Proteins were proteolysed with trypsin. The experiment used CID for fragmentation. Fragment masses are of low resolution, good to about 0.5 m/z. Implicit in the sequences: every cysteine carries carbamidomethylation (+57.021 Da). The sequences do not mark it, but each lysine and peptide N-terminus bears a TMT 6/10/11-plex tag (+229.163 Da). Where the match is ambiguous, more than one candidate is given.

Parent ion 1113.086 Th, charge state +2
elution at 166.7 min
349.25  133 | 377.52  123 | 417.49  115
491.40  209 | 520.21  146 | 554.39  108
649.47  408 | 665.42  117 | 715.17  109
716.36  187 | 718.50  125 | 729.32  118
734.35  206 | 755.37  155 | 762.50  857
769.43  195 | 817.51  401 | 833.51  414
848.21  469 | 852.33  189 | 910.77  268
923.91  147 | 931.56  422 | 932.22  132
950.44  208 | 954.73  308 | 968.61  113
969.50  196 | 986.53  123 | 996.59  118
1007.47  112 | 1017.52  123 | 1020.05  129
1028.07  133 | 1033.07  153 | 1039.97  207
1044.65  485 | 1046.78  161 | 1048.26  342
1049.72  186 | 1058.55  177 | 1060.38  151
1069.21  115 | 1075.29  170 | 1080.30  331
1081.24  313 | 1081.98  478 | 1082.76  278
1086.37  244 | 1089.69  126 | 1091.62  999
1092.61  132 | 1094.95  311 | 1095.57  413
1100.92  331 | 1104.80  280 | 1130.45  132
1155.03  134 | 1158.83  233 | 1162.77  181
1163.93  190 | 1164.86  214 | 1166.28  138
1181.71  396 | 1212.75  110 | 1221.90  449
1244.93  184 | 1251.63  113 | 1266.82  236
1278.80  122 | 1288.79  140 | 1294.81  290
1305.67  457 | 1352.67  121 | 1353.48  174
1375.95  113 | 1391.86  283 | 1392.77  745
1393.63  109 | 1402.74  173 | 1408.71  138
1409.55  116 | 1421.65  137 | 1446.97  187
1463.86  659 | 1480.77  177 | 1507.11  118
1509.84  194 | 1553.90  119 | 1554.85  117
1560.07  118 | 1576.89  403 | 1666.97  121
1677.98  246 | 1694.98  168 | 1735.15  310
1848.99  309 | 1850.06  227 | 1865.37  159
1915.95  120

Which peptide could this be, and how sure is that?
1. FNGTIASFNINTNAWVAR (confidence 99%)

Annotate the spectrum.
b5 (762.50), y12 (1392.77), y13 (1463.86), y9 (1044.65), y11 (1305.67), y8 (931.56), b6 (833.51), b4 (649.47), y14 (1576.89), y7 (817.51), b9 (1181.71), y16 (1735.15), y17 (1848.99), b10 (1294.81), b11-NH3 (1391.86), y15 (1677.98), a10 (1266.82), y17 isotope (1850.06), b2 (491.40), b12 (1509.84), y6 (716.36), b8-H2O (1049.72), b14 (1694.98), b11 (1408.71), a1 (349.25), a14 (1666.97), b11 isotope (1409.55), y12 isotope (1393.63)